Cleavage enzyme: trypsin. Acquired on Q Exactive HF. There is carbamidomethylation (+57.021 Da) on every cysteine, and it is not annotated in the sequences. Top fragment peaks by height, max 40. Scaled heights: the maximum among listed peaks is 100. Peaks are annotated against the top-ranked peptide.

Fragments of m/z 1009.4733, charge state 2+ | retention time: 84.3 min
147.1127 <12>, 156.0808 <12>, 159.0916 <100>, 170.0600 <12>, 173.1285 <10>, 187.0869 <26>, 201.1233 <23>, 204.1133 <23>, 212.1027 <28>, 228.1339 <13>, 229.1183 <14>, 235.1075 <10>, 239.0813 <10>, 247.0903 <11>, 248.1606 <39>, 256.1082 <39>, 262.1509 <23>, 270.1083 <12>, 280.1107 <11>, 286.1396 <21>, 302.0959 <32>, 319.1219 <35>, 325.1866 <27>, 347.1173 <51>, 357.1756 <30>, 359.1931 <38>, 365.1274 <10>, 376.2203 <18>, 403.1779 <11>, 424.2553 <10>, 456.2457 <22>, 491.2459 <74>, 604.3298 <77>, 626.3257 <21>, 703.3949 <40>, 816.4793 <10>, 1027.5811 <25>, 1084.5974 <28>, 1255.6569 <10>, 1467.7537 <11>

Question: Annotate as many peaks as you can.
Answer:
147.1127: y(1)
248.1606: y(2)
376.2203: y(3)
491.2459: y(4)
604.3298: y(5)
703.3949: y(6)
816.4793: y(7)
1027.5811: y(9)
1084.5974: y(10)
1255.6569: y(12)
1467.7537: y(14)
347.1173: b(2)
359.1931: y(3)-17
319.1219: a(2)
201.1233: ID-28 internal
212.1027: PN internal
228.1339: NL internal
229.1183: ID internal
270.1083: GPD internal
325.1866: PNL internal
357.1756: IDQ internal
365.1274: CFG internal
424.2553: PNLV internal
456.2457: VIDQ internal
159.0916: imm(W)

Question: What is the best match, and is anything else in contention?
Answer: WCFGPDGNGPNLVIDQTK
Assignment confidence: confident